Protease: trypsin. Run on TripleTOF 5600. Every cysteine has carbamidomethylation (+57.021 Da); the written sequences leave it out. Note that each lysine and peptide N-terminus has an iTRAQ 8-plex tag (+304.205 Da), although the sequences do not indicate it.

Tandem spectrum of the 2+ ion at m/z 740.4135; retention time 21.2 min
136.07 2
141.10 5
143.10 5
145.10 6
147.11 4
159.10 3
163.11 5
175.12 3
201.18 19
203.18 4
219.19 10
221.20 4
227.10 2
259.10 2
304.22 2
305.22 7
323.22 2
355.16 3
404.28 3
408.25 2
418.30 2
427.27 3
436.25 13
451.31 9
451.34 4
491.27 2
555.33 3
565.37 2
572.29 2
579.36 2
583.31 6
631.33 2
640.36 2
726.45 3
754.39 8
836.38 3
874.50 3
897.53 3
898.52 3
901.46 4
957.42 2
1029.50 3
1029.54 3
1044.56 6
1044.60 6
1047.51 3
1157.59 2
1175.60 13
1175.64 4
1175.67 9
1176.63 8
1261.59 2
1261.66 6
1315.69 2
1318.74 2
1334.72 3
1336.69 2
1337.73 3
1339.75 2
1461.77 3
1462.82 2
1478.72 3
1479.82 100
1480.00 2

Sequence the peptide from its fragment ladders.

Precursor (2+) at m/z 740.4135: neutral mass 1478.812 Da.

y ladder from the C-terminus, baseline water + proton = 19.018:
y1 451.31: +432.29 = K(+304.21)
y2 579.36: +128.05 = Q
y3 726.45: +147.09 = F
y ion 1044.56: +318.11 = an unread stretch
Step from the final y ion to the whole peptide (MH+): 435.26 = M with the terminal +304.21

From a start of one proton (1.007), the b ions read from the N-terminal end:
b1 436.25: +435.24 = M with the terminal +304.21
b2 583.31: +147.06 = F
b4 754.39: +171.08 = perhaps G + N (order unknown)
b5 901.46: +147.07 = F
b6 1029.50: +128.04 = Q
End of the b ladder to MH+ - H2O: 432.31 = K(+304.21)

Combined: MF<171.08>FQK. These steps give only the mass of each gap.

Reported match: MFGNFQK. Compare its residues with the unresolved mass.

The gap of 171.08 is GN, calculated 171.064.
Whole peptide: calculated 1478.817 Da, measured 1478.812.

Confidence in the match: 95%
Assignments: 408.25 a1; 436.25 b1; 451.31 y1; 555.33 a2; 579.36 y2; 583.31 b2; 726.45 y3; 754.39 b4; 901.46 b5; 1029.50 b6; 1044.56 y6; 1479.82 p